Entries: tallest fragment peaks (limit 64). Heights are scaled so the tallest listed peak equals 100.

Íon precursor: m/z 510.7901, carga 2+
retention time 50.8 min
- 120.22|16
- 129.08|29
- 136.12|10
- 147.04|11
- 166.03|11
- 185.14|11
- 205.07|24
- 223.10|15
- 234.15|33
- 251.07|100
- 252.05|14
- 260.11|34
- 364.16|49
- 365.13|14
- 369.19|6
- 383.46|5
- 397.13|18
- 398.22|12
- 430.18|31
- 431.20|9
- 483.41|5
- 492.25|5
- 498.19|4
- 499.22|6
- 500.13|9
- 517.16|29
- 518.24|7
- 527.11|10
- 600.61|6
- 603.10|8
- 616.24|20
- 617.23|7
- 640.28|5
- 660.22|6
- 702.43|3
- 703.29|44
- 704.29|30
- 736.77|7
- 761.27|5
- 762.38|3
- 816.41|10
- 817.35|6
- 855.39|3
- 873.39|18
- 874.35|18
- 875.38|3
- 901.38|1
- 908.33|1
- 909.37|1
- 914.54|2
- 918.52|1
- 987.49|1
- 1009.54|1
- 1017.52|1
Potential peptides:
1. FGLSVSPVSK - 0.99
Modified residues: none | Molecular formula: C47H77N11O14 | Mass error: +0.5 ppm | Matched intensity: 43% | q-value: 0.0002 | Observed mass: 1019.566 Da
Labelled peaks:
y1: 147.04
y2: 234.15
y4: 430.18
y5: 517.16
y6: 616.24
y7: 703.29
y8: 816.41
y9: 873.39
b2: 205.07
b9: 874.35
y1-H2O: 129.08
y5-H2O: 499.22
y5-NH3: 500.13
y9-H2O: 855.39
a7: 660.22
y4 isotope: 431.20
y5 isotope: 518.24
y6 isotope: 617.23
y8 isotope: 817.35
b9 isotope: 875.38

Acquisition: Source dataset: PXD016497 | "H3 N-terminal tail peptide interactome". The sample under study is from Xenopus laevis. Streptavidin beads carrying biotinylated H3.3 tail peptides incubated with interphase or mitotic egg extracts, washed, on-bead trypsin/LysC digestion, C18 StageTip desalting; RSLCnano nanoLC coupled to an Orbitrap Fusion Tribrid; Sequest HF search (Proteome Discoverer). Sample details: material: egg extract; extract: biotinylated H3.3 N-terminal tail peptide pull-down, streptavidin beads. The protease here was trypsin. Note that fragmentation was by HCD. The fragment scans are low resolution (about ±0.5 m/z).